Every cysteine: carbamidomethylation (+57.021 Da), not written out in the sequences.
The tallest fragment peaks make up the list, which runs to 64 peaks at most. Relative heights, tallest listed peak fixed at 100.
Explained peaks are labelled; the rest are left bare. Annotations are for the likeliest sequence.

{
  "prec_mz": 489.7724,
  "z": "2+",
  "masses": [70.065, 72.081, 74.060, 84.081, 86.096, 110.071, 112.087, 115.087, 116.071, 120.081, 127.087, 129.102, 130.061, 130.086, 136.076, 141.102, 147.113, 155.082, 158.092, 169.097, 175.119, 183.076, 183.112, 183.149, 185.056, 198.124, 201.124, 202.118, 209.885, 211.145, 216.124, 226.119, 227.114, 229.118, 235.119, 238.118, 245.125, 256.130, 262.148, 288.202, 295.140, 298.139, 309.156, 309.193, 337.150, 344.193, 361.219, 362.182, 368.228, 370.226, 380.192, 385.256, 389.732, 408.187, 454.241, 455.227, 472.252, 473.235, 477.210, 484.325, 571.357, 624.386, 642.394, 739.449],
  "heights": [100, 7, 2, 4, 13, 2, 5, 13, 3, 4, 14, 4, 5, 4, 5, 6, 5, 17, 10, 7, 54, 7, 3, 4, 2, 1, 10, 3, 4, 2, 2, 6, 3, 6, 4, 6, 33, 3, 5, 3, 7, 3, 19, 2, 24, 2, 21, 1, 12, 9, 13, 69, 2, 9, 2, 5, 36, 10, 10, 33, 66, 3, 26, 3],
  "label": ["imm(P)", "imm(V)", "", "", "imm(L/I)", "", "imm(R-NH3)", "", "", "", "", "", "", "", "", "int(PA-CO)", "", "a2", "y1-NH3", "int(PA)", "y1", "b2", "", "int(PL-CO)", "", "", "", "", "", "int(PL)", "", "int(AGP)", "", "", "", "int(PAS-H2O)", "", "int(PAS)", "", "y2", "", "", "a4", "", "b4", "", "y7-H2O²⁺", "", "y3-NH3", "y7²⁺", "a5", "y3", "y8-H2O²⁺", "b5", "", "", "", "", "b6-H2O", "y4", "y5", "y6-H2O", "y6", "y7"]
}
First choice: [Ammonia-loss]-QAGPASVPLR
ID confidence: 99%
Modified residues: ammonia loss on the N-terminus
Formula: C43H71N13O13
Monoisotopic mass: 977.5294 Da
Mass error: +0.8 ppm
Intensity explained: 73%
Protein match: Protein disulfide-isomerase A3 (PDIA3, P30101)
Protein positions: 131-140
Measured neutral mass: 977.530 Da
Order taken from the database: Q1-A2

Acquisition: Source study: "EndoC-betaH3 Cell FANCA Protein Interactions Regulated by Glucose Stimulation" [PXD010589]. Taxon: Homo sapiens. The sample: strain: EndoC-betaH3; material: cell lysate immunoprecipitate; treatment: glucose 5 mM; extract: co-immunoprecipitation eluate, in-gel digest.